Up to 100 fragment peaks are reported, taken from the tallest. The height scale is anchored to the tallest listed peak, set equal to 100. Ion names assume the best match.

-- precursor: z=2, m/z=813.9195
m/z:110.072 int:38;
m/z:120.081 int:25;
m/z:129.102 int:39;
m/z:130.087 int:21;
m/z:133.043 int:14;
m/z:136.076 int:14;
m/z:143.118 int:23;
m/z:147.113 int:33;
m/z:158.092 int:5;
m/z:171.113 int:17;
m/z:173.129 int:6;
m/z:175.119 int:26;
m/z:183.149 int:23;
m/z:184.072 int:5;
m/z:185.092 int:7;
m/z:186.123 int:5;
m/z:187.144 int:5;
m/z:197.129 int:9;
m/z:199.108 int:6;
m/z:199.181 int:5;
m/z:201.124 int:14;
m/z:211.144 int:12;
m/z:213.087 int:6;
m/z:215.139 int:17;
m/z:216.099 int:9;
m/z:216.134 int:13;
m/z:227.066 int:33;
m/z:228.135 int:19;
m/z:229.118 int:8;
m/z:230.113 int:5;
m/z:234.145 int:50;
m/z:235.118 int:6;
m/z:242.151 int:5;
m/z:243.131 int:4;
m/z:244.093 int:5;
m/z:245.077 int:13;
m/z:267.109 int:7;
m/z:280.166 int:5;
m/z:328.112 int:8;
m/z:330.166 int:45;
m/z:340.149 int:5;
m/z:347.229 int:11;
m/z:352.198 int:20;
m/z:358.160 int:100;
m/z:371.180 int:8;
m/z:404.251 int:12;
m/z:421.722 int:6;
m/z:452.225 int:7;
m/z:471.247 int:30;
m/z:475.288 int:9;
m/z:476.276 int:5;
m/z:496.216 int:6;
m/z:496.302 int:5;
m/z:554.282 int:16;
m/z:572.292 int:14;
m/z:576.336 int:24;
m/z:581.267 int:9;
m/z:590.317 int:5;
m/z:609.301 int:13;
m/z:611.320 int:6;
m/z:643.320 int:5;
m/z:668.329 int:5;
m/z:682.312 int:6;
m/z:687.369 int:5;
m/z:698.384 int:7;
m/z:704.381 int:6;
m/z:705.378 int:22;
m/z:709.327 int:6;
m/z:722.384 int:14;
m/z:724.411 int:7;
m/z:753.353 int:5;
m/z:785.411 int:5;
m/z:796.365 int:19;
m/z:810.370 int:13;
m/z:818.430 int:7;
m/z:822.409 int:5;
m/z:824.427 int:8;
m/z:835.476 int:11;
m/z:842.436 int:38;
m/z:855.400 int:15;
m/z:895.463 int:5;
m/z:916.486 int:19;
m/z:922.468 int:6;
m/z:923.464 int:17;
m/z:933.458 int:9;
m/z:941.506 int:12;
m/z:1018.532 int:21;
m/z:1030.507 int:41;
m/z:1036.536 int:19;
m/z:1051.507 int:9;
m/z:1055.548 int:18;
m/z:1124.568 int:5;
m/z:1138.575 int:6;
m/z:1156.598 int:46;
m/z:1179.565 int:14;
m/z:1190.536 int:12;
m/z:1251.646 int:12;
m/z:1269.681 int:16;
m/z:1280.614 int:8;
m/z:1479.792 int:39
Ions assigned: 147.113 y(1) +K; 234.145 y(2) +S; 347.229 y(3) +I; 404.251 y(4) +G; 475.288 y(5) +A; 576.336 y(6) +T; 705.378 y(7) +E; 842.436 y(8) +H; 421.722 y(8) 2+; 941.506 y(9) +V; 1055.548 y(10) +N; 1156.598 y(11) +T; 1269.681 y(12) +L; 245.077 b(2) +(ac)-SD; 358.160 b(3) +L; 471.247 b(4) +L; 572.292 b(5) +T; 785.411 b(7) +NV; 922.468 b(8) +H; 1051.507 b(9) +E; 1280.614 b(12) +TAG; 129.102 y(1)-H2O; 130.087 y(1)-NH3; 216.134 y(2)-H2O; 687.369 y(7)-H2O; 824.427 y(8)-H2O; 1479.792 y(14)-H2O; 227.066 b(2)-H2O; 340.149 b(3)-H2O; 554.282 b(5)-H2O; 668.329 b(6)-H2O; 330.166 a(3); 143.118 internal GI-CO; 171.113 internal GI; 173.129 internal IS-CO; 187.144 internal LT-CO; 197.129 internal LT-H2O; 201.124 internal IS; 215.139 internal LT; 216.099 internal TN; 229.118 internal DL; 230.113 internal TAG; 242.151 internal AGI; 267.109 internal HE; 452.225 internal TNVH; 110.072 imm H
Putative IDs:
1. (ac)-SDLLTNVHETAGISK (prob. 99%)
Intensity explained: 60%; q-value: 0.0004; Precursor neutral mass: 1625.824 Da

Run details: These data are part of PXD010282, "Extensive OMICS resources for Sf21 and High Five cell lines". Organisms in this study: Spodoptera frugiperda and Trichoplusia ni. Sample conditions: strain: Sf21; material: cells; extract: tryptic peptides, high pH reversed-phase prefractionated; method: MaxQuant Andromeda peak list, HCD FTMS. The proteins underwent trypsin digestion. Peaks come from MaxQuant's processed lists, in which most multiply charged fragments are given as 1+.